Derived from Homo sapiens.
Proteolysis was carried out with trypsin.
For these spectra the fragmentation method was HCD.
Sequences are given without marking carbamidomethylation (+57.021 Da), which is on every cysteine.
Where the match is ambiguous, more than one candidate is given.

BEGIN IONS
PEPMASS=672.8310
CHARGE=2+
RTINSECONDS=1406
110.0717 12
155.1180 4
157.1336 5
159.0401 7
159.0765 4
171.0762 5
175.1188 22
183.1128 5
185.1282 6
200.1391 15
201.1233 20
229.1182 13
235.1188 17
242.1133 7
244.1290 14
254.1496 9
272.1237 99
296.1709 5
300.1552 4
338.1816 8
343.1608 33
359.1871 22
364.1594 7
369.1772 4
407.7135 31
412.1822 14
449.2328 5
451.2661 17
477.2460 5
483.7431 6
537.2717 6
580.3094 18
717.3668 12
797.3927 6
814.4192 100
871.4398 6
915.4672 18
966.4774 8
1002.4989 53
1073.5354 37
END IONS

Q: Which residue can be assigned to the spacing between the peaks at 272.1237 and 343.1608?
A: The distance between the peaks is 71.0371, which fits the residue mass of alanine (A), 71.0371.

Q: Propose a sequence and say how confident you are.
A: [+43.0058]-DIASTPHELYR 0.99

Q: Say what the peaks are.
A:
175.1188,y1
338.1816,y2
451.2661,y3
580.3094,y4
717.3668,y5
359.1871,y5^2
814.4192,y6
407.7135,y6^2
915.4672,y7
1002.4989,y8
1073.5354,y9
537.2717,y9^2
159.0401,b1
272.1237,b2
343.1608,b3
797.3927,y6-NH3
449.2328,y7-H2O^2
412.1822,b4-H2O
244.1290,a2
157.1336,int(IA-CO)
159.0765,int(AS)
185.1282,int(IA)
235.1188,int(PH)
364.1594,int(PHE)
477.2460,int(PHEL)
110.0717,imm(H)

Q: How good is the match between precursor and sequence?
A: The mass error is +0.3 ppm, as the calculated m/z is 672.8308.

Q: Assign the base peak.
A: The peak at m/z 814.4192 comes from y6, that is, the last 6 residues (PHELYR), charge 1+.